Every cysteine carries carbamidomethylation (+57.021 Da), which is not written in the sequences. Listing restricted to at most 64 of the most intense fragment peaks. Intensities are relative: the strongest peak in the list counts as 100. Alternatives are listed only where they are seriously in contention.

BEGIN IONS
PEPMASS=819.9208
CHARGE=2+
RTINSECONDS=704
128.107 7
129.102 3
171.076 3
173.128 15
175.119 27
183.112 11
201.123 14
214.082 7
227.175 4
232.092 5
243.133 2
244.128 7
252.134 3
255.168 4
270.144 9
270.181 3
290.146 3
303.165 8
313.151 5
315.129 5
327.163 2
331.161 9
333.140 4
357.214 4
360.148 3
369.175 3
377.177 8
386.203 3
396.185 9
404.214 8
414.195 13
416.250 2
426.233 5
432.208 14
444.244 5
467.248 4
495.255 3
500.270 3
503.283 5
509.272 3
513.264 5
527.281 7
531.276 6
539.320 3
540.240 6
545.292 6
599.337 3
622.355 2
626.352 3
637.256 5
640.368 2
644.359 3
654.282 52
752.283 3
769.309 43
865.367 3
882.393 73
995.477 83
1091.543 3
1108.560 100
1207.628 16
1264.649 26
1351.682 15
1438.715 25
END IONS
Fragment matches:
175.119: y1 +R
290.146: y2 +D
377.177: y3 +S
540.240: y4 +Y
654.282: y5 +N
769.309: y6 +D
882.393: y7 +L
995.477: y8 +L
1108.560: y9 +L
1207.628: y10 +V
1264.649: y11 +G
1351.682: y12 +S
1438.715: y13 +S
201.123: b2 +VT
432.208: b5 +SSG
531.276: b6 +V
644.359: b7 +L
360.148: y3-NH3
637.256: y5-NH3
752.283: y6-NH3
865.367: y7-NH3
1091.543: y9-NH3
183.112: b2-H2O
270.144: b3-H2O
414.195: b5-H2O
513.264: b6-H2O
626.352: b7-H2O
173.128: a2
404.214: a5
503.283: a6
214.082: SSG-H2O internal
227.175: LL internal
232.092: SSG internal
244.128: SGV internal
270.181: GVL internal
331.161: SSGV internal
333.140: TSSG internal
357.214: SGVL internal
Peptide call: VTSSGVLLLDNYSDR [0.99]
PTMs: none; Intensity explained: 86%; Bonds covered: 13 of 14; Measured neutral mass: 1637.827 Da; Stretches of unproven order: V1-T2

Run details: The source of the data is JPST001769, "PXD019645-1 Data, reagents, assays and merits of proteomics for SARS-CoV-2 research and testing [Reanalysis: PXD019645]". The digesting enzyme was trypsin. Spectra from Orbitrap Fusion Lumos.